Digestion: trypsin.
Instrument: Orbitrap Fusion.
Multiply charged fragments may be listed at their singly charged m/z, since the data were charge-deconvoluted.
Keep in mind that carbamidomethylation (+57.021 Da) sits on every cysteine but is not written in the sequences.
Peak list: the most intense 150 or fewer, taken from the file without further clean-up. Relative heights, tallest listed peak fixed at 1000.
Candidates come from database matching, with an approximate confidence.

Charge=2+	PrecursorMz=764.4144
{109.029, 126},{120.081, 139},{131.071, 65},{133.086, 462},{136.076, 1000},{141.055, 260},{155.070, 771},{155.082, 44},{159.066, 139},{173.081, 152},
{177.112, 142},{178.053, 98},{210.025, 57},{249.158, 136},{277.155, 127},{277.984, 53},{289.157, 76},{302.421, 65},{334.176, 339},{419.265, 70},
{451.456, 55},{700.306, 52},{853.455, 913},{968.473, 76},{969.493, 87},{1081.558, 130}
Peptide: GLYLLDPFYIASR (0.90)
Modifications: none
Precursor error: +0.6 ppm
Explained intensity: 51%
Bonds covered: 4 of 12
Stretches of unproven order: G1-Y3, P7-R13
Explained peaks: imm. F (120.081), imm. Y (136.076), LY-CO internal (249.158), LY internal (277.155), b3 (334.176), y7 (853.455), y8 (968.473), y9 (1081.558)